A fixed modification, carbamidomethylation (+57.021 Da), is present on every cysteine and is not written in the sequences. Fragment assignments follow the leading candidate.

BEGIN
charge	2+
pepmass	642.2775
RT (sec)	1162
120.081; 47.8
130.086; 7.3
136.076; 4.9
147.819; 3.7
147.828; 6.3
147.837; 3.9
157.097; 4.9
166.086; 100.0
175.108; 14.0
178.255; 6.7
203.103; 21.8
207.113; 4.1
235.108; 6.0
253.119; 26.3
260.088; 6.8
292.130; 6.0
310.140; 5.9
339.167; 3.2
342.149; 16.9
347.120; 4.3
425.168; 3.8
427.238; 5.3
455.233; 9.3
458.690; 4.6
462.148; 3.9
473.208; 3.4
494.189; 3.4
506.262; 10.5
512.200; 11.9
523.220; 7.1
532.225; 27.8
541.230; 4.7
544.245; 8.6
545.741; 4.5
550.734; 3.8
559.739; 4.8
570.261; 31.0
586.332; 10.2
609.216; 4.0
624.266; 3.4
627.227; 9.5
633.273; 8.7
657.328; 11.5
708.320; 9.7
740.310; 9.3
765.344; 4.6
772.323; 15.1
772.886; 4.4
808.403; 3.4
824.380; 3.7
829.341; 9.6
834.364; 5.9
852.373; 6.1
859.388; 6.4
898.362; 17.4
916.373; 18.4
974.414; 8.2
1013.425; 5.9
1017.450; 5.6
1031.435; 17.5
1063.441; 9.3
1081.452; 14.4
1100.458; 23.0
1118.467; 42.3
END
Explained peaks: 166.086 is y1 +F, 253.119 is y2 +S, 310.140 is y3 +G, 425.168 is y4 +D, 512.200 is y5 +S, 627.227 is y6 +D, 740.310 is y7 +L, 1081.452 is y10 +PPM(+15.99), 203.103 is b2 +TT, 544.245 is b5 +PPM(+15.99), 657.328 is b6 +L, 859.388 is b8 +DS, 974.414 is b9 +D, 1031.435 is b10 +G, 1118.467 is b11 +S, 235.108 is y2-18, 292.130 is y3-18, 494.189 is y5-18, 609.216 is y6-18, 1017.450 is y10-64, 1063.441 is y10-18, 1013.425 is b10-18, 1100.458 is b11-18, 175.108 is a2, 633.273 is prec-18(2+), 260.088 is internal SDG, 342.149 is internal PPM(+15.99), 347.120 is internal SDGS, 455.233 is internal PPM(+15.99)L, 473.208 is internal PM(+15.99)LD, 570.261 is internal PPM(+15.99)LD, 120.081 is Imm-F
Candidate: TTPPM(+15.99)LDSDGSF (65%); else TTP(+15.99)PMLDSDGSF (15%); else TTPP(+15.99)MLDSDGSF (15%)
Measured neutral mass: 1282.540 Da

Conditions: Sample organism: Homo sapiens. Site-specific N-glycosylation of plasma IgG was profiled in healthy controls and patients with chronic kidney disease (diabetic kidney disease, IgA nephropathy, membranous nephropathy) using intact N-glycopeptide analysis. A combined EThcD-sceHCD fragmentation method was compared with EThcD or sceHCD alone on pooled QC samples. Sample details: material: blood plasma IgG; clinical group: healthy control. Digestion protease: trypsin. Peptides were fragmented with HCD and the spectra were recorded on Orbitrap Fusion Lumos.